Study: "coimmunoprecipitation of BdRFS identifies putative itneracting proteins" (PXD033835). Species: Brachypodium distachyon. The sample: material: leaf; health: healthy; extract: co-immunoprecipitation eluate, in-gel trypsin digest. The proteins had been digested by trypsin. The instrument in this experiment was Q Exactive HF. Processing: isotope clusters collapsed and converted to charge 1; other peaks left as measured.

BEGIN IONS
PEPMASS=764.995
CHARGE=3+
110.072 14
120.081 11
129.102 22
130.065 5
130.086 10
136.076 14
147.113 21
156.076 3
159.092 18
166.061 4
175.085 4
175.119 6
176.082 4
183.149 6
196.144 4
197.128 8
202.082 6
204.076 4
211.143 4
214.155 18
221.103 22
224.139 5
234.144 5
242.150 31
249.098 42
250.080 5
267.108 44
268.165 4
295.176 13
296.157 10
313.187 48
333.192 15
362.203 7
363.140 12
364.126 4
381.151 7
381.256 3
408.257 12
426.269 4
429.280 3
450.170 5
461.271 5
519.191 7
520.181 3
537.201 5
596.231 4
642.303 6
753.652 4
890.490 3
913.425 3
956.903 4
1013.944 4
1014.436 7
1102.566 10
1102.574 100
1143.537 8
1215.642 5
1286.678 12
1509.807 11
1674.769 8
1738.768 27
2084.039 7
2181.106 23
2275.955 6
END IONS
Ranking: {"EHNSSPGYYDGRYWTM(ox)WK": 0.90}
Formula: C104H137N27O31S; Share of listed intensity explained: 37%; Bond coverage: 6 of 17; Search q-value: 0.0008; Observed mass: 2291.963 Da
Ions assigned: 267.11: b2, 249.10: b2-H2O, 1738.77: y13, 129.10: y1-H2O, 147.11: y1, 159.09: immonium W, 333.19: y2, 110.07: immonium H, 136.08: immonium Y, 363.14: b3-H2O, 130.09: y1-NH3, 1674.77: y13-CH4SO, 1143.54: y8, 381.15: b3, 537.20: b5-H2O, 450.17: b4-H2O, 364.13: b3-NH3, 1013.94: y16^2+, 596.23: int. PGYYD